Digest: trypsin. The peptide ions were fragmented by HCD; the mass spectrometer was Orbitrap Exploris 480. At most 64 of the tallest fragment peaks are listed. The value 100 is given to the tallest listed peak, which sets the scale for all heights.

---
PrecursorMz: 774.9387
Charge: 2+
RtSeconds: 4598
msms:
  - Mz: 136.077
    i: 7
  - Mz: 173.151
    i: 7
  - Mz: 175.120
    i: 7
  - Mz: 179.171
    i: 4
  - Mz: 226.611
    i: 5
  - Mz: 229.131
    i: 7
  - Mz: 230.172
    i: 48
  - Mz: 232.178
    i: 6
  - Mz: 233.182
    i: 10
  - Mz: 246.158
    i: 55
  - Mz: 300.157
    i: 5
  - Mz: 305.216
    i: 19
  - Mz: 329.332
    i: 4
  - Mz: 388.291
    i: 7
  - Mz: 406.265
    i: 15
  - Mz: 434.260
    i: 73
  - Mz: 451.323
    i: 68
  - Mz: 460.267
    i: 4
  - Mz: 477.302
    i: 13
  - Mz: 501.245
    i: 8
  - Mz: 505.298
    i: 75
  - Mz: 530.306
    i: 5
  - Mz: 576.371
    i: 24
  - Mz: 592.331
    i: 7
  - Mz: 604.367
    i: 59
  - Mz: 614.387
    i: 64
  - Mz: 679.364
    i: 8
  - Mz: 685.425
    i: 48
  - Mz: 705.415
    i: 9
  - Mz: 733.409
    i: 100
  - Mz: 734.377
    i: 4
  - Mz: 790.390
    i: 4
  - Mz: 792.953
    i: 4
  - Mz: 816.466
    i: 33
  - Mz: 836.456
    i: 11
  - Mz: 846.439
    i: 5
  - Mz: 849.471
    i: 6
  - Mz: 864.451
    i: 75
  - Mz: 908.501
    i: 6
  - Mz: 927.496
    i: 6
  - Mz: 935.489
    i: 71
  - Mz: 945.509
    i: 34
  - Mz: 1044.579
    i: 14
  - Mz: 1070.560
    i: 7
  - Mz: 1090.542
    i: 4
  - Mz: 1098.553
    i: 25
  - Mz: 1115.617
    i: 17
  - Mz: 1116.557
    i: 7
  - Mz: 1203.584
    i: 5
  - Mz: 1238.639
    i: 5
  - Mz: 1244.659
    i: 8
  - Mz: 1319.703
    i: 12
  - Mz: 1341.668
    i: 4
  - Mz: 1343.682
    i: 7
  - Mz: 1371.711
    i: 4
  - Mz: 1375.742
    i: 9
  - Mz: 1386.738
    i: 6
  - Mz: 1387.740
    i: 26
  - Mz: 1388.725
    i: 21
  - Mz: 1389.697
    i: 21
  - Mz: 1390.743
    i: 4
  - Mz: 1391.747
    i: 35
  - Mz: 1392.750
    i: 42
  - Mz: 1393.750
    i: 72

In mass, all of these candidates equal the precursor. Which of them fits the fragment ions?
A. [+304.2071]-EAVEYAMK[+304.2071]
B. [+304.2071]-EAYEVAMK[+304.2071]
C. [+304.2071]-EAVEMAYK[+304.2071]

C; [+304.2071]-EAVEMAYK[+304.2071].

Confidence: confident
Annotated peaks: 733.409: b4 | 505.298: b2 | 864.451: b5 | 434.260: b1 | 935.489: b6 | 451.323: y1 | 614.387: y2 | 604.367: b3 | 685.425: y3 | 945.509: y5 | 816.466: y4 | 1098.553: b7 | 576.371: a3 | 305.216: tag ion | 1115.617: y7 | 406.265: a1 | 1044.579: y6 | 477.302: a2 | 836.456: a5 | 705.415: a4 | 1070.560: a7 | 136.077: immonium Y | 927.496: y5-H2O | 300.157: internal AVE | 846.439: b5-H2O